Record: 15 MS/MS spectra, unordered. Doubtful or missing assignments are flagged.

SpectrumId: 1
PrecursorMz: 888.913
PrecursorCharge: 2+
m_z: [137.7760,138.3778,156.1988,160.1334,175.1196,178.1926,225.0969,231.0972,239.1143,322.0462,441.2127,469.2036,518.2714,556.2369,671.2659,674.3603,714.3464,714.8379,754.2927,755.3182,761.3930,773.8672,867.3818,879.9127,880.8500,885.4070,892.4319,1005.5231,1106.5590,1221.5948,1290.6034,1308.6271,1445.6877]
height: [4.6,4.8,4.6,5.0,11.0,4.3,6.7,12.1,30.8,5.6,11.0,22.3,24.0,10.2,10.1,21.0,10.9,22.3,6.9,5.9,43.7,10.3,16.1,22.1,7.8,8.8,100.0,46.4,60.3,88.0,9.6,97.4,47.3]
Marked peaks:
* 892.4319 = y9
* 1308.6271 = y13
* 1221.5948 = y12
* 1106.5590 = y11
* 1445.6877 = y14
* 1005.5231 = y10
* 761.3930 = y8
* 239.1143 = int(TH)
* 518.2714 = y5
* 714.8379 = y14-NH3^2
* 469.2036 = b4
* 879.9127 = p-H2O^2
* 674.3603 = y7
* 867.3818 = b8-H2O
* 231.0972 = b2
* 441.2127 = a4
* 175.1196 = y1
* 714.3464 = y14-H2O^2
* 773.8672 = y15^2
* 556.2369 = b5
* 671.2659 = b6
* 1290.6034 = y13-H2O
* 885.4070 = b8
* 754.2927 = b7-H2O
* 225.0969 = int(HS)
Putative peptide: TETHSDTIMSGVGSAQR
Confidence in the match: 99%
Lower-ranked matches: none in contention
PTMs: none
Formula: C70H117N23O29S
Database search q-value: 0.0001

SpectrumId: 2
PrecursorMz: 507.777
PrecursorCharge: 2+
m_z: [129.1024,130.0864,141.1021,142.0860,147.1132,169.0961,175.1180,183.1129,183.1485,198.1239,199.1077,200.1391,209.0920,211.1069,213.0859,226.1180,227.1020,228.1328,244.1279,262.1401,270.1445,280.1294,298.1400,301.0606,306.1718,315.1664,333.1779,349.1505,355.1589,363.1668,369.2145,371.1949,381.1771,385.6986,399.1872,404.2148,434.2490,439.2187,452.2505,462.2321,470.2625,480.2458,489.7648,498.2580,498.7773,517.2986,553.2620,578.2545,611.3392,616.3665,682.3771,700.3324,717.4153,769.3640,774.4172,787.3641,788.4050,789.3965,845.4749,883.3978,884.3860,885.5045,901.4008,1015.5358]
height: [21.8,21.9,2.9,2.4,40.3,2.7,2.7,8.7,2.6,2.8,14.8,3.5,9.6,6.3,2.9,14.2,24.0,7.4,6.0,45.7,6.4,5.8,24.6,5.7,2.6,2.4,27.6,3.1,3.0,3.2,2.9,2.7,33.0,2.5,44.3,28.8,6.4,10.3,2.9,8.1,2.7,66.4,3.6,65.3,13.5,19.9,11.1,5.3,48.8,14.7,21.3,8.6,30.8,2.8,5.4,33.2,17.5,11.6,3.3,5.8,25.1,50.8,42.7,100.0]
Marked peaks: -
Putative peptide: none found

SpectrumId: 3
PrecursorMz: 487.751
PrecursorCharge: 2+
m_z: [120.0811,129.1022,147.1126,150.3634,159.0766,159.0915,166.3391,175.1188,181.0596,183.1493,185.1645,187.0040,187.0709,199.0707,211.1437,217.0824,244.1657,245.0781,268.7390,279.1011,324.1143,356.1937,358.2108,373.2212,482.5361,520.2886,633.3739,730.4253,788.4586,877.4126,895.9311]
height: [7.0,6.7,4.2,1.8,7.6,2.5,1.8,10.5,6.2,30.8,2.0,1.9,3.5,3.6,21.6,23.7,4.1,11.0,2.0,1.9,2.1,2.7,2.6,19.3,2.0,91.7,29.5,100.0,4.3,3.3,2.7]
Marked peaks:
* 730.4253 = y6
* 520.2886 = y4
* 183.1493 = int(PI-CO)
* 633.3739 = y5
* 217.0824 = a2
* 211.1437 = int(PI)
* 373.2212 = y3
* 245.0781 = b2
* 175.1188 = y1
* 120.0811 = imm(F)
* 356.1937 = y3-NH3
* 358.2108 = int(PIF)
Putative peptide: DEPIFPTR
Confidence in the match: 95%
Lower-ranked matches: none in contention
PTMs: none
Formula: C44H67N11O14
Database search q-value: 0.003

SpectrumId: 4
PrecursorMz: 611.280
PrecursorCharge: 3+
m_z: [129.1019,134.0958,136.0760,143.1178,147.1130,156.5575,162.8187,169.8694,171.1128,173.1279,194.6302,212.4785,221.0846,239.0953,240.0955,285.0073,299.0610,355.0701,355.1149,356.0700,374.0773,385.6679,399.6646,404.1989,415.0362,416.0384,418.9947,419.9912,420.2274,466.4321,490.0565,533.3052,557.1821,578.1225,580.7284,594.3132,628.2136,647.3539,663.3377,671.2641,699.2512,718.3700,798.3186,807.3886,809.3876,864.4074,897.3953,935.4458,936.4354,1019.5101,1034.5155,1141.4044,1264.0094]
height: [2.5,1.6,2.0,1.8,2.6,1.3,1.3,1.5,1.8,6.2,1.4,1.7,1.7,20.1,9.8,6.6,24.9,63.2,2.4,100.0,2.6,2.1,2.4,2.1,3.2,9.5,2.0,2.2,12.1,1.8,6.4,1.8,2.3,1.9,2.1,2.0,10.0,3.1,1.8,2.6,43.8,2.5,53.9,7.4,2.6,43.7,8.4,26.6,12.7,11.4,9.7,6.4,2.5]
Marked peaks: -
Putative peptide: unassigned

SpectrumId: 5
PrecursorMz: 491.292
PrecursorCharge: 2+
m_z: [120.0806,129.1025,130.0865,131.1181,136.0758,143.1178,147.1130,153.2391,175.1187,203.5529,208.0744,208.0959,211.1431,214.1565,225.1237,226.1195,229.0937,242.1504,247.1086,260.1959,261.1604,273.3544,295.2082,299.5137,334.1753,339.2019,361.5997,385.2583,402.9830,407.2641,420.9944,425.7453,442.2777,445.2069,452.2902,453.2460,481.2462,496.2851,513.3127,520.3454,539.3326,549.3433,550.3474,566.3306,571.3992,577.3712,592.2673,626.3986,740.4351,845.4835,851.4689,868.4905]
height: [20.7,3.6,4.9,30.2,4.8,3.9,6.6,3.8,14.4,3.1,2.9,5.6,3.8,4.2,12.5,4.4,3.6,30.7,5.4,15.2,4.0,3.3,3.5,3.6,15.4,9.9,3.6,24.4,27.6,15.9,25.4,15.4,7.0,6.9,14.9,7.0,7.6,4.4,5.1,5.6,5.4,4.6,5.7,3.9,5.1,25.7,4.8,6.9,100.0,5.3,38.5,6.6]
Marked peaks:
* 740.4351 = y6
* 851.4689 = y7-NH3
* 242.1504 = b2
* 577.3712 = y5
* 120.0806 = imm(F)
* 407.2641 = y3
* 334.1753 = int(YGL)
* 260.1959 = y2
* 225.1237 = b2-NH3
* 481.2462 = int(YGLF)
* 445.2069 = b4-NH3
* 147.1130 = y1
* 868.4905 = y7
* 520.3454 = y4
* 130.0865 = y1-NH3
* 136.0758 = imm(Y)
* 214.1565 = a2
* 261.1604 = int(LF)
* 129.1025 = y1-H2O
Putative peptide: LQYGLFLK
Confidence in the match: 99%
Lower-ranked matches: none in contention
PTMs: none
Formula: C49H76N10O11
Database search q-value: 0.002

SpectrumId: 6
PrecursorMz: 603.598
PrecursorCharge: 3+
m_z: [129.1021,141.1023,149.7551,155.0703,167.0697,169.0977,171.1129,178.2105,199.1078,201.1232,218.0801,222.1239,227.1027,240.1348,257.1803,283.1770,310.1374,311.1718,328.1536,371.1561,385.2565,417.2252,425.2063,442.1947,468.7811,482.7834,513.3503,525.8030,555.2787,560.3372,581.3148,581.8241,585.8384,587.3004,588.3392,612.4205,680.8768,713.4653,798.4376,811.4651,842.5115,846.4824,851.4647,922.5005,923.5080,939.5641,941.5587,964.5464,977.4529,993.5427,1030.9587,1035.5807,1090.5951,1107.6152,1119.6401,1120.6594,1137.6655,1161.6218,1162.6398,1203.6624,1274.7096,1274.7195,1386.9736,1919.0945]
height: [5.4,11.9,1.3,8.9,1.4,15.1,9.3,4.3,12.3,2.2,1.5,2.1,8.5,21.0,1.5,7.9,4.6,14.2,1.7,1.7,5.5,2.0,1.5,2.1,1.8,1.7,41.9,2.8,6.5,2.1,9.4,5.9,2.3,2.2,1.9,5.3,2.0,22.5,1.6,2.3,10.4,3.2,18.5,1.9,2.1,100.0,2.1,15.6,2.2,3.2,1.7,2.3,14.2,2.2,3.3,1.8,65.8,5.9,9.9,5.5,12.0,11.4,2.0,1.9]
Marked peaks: -
Putative peptide: no confident match

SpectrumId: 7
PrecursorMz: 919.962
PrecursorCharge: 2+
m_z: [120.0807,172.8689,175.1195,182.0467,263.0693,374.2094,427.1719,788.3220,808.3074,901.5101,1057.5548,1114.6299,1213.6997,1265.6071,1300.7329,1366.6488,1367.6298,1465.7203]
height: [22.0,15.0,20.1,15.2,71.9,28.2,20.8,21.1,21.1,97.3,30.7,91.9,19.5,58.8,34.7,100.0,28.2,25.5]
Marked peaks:
* 1366.6488 = y13
* 1265.6071 = y12
* 374.2094 = b3
* 1465.7203 = y14
* 175.1195 = y1
Putative peptide: LIM[Oxidation]VTGDNIMTAMSVAR
Confidence in the match: 90%
Lower-ranked matches: none in contention
PTMs: oxidation on M3
Formula: C76H135N21O25S3
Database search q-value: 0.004

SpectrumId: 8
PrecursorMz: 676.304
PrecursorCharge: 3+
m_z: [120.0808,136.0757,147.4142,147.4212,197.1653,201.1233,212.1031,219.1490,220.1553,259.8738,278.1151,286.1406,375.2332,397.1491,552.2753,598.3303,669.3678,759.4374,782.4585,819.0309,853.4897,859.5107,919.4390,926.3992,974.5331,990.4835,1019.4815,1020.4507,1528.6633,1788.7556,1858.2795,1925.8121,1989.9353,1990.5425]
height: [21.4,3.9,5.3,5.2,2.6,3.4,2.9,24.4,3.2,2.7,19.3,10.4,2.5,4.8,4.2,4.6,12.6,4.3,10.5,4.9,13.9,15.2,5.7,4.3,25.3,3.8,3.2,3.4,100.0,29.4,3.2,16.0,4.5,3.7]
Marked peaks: -
Putative peptide: unidentified

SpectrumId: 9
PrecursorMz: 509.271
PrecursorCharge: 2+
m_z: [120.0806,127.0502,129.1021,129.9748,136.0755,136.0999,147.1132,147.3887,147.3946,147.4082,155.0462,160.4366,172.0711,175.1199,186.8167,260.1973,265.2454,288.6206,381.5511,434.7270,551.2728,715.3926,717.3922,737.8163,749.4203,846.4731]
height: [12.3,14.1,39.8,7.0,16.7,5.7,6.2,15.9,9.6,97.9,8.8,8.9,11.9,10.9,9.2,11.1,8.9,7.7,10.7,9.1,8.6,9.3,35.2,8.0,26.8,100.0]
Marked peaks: -
Putative peptide: not identified

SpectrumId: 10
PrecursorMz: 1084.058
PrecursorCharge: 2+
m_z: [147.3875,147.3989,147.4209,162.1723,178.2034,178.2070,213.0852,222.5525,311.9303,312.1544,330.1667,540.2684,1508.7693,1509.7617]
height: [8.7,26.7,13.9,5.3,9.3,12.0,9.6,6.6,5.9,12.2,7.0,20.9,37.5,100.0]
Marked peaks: -
Putative peptide: none found

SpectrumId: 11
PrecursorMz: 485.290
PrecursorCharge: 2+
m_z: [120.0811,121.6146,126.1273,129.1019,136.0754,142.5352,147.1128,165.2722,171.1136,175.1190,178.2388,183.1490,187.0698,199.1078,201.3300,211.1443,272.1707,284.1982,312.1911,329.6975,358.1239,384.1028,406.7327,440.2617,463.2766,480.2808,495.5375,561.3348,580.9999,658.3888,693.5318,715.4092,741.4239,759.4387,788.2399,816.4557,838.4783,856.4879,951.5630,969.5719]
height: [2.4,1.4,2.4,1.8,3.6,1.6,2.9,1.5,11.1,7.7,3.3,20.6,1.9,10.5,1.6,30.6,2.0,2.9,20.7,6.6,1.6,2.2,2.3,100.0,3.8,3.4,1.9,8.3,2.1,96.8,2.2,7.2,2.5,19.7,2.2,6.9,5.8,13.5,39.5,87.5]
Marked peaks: -
Putative peptide: not identified

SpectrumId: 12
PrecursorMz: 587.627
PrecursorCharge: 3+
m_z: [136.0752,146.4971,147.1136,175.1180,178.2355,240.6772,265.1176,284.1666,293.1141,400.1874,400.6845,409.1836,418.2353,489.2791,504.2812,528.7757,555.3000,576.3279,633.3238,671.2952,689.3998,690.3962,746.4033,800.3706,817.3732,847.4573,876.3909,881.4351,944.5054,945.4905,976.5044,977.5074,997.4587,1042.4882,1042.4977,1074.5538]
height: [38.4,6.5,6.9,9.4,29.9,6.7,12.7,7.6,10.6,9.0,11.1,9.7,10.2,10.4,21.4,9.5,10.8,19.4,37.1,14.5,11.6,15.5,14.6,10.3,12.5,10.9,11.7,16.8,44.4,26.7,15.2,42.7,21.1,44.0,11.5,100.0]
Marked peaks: -
Putative peptide: none found

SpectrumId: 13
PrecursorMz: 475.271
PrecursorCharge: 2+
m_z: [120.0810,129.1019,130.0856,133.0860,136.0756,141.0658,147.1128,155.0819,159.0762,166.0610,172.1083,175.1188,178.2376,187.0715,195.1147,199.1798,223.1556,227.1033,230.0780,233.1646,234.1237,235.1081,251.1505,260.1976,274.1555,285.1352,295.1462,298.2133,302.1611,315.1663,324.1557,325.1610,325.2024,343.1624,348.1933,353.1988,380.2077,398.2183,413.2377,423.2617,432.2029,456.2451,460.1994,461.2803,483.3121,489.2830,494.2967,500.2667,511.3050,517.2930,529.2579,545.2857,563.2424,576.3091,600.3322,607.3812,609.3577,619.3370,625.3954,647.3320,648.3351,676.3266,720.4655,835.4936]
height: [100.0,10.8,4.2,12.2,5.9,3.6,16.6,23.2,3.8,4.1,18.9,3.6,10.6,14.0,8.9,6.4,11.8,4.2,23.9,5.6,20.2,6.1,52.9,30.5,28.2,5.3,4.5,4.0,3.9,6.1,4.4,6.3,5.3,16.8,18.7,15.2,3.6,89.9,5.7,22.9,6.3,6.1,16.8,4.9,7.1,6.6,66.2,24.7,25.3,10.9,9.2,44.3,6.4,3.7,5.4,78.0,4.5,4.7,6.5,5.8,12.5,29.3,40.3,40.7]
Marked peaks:
* 120.0810 = imm(F)
* 607.3812 = y5
* 494.2967 = y4
* 835.4936 = y7
* 720.4655 = y6
* 230.0780 = b2
* 348.1933 = int(SLF)
* 343.1624 = b3
* 147.1128 = y1
* 129.1019 = y1-H2O
* 456.2451 = b4
* 315.1663 = a3
* 130.0856 = y1-NH3
Putative peptide: NDLISLFK
Confidence in the match: 70%
Lower-ranked matches: none of these 30%

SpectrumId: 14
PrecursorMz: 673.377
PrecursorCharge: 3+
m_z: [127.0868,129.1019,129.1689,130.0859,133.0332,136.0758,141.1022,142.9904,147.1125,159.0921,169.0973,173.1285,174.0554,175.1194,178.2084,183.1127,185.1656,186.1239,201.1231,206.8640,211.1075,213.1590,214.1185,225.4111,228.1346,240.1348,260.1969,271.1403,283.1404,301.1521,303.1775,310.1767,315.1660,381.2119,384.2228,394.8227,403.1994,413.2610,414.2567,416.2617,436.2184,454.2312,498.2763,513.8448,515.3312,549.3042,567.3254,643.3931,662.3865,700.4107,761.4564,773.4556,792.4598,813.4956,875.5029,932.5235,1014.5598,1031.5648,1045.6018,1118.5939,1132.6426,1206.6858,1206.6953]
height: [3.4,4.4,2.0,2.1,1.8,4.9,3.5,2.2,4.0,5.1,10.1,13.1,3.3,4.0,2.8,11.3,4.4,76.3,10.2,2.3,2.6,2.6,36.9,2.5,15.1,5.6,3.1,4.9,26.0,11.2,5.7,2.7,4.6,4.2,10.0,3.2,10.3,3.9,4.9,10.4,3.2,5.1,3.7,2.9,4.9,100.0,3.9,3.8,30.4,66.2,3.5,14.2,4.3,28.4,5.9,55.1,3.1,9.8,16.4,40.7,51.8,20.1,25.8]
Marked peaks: -
Putative peptide: unknown

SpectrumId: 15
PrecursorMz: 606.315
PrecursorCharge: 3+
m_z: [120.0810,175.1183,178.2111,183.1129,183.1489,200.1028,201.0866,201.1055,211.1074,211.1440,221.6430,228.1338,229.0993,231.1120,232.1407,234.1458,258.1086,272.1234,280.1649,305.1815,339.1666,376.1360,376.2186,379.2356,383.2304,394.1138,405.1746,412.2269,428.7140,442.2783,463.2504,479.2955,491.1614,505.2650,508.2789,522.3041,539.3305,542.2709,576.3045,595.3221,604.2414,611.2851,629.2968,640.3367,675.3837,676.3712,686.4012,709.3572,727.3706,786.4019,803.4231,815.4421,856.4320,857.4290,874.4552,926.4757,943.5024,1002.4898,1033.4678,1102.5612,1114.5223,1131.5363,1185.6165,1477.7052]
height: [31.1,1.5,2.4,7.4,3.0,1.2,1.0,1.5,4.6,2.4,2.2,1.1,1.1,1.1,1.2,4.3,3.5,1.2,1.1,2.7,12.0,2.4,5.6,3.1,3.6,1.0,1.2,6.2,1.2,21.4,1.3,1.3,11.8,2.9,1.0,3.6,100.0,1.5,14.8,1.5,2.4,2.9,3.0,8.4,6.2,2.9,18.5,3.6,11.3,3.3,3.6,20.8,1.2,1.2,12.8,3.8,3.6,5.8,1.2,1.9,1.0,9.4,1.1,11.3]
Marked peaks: -
Putative peptide: no reliable match

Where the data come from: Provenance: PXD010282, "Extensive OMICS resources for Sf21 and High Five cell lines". Species in the dataset: Spodoptera frugiperda and Trichoplusia ni. The proteins underwent trypsin digestion. The software merged each recognised isotope cluster into one peak at charge 1.